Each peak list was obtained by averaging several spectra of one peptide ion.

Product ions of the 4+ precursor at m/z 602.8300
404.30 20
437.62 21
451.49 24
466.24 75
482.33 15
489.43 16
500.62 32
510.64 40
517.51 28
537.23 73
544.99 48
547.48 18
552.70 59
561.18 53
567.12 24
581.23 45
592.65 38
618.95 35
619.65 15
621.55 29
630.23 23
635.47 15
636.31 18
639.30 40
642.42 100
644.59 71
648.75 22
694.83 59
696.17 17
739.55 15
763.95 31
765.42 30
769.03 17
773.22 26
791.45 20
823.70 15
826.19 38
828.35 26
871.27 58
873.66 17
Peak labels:
| m/z | ion |
|---|---|
| 466.24 | y3 |
| 537.23 | y4 |
| 765.42 | y6 |
| 482.33 | y8++ |
| 644.59 | y12++ |
| 694.83 | y13++ |
| 826.19 | y15++ |
| 404.30 | b1 |
| 873.66 | b5 |
| 639.30 | b9++ |
| 773.22 | b12++ |
| 635.47 | y12-H2O++ |
| 763.95 | b12-H2O++ |
| 871.27 | b14-H2O++ |
| 489.43 | a2 |
| 517.51 | b2 or y9++ |
Peptide call: (itraq8)-VLLQDFTGVPAVVDLAC(cam)MR [confident, 99%]
Molecular formula: C100[13C]7H178N27[15N]O30S2 | Theoretical neutral mass: 2407.2910 Da | Intensity explained: 45% | Residues whose order the peaks leave open: L2-Q4, G8-V9, P10-A11, D14-L15, C17-R19

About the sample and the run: The sample analysed here came from Arabidopsis thaliana. Ion dissociation was performed by CID. Expect fragment mass errors of up to 0.5 m/z.